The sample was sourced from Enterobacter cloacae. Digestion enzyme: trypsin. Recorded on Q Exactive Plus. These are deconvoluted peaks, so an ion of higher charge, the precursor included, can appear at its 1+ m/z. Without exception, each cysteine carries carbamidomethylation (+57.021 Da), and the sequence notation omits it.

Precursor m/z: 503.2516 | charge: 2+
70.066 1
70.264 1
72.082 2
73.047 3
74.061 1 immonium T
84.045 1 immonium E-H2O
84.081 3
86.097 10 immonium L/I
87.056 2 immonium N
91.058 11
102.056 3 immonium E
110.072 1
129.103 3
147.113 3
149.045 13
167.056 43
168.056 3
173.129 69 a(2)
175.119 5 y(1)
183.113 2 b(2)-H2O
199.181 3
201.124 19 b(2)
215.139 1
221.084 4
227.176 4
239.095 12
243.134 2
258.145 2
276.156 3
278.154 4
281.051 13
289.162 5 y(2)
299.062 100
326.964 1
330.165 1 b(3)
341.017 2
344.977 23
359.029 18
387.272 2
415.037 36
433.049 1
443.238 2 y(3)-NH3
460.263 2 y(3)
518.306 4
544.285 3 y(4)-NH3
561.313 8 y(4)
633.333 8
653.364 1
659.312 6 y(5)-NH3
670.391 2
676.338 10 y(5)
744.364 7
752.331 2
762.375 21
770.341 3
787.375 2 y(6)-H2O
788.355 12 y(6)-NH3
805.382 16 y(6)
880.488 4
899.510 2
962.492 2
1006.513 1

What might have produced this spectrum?
SLEDTK(carb)NR
Est. probability: 90%

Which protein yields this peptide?
Keratin, type I cytoskeletal 9 (KRT9, P35527, Homo sapiens), residues 397 to 404.

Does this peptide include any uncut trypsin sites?
No missed sites.

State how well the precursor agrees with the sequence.
We calculate m/z 503.2516, so the error is 0.0 ppm.